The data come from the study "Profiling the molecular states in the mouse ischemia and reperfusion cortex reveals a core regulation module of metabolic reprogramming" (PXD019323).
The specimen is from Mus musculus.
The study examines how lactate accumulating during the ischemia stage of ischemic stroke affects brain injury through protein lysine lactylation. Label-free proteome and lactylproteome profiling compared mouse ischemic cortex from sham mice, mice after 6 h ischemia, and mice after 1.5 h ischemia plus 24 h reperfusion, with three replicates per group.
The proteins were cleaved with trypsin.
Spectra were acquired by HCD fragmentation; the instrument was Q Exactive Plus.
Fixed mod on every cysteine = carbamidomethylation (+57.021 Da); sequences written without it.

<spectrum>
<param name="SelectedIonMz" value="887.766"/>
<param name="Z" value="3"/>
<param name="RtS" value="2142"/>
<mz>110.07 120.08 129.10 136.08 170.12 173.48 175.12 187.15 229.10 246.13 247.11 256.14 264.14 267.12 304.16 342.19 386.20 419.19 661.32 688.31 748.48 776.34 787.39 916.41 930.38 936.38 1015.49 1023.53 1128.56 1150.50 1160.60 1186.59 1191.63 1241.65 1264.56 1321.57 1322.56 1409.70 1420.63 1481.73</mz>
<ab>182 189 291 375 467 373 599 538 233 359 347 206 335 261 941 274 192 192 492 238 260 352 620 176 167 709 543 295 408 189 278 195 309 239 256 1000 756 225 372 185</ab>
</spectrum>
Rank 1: VKDTEDVPMILVGNK[hydroxyisobutyryl]CDLEDER
Estimated confidence: very likely
Elemental formula: C111H185N29O42S2 | Calculated mass: 2660.2673 Da | Share of listed intensity explained: 54% | Observed mass: 2660.276 Da | Order not shown by the fragments: V1-D6, P8-M9, L18-E19
Peak identities: 175.12 y1 +R; 304.16 y2 +E; 419.19 y3 +D; 661.32 y5 +LE; 776.34 y6 +D; 936.38 y7 +C; 1150.50 y8 +K[hydroxyisobutyryl]; 1264.56 y9 +N; 1321.57 y10 +G; 1420.63 y11 +V; 688.31 b6; 787.39 b7 +V; 1015.49 b9 +PM; 1128.56 b10 +I; 1241.65 b11 +L; 229.10 PM internal; 342.19 PMI internal; 386.20 GNK[hydroxyisobutyryl] internal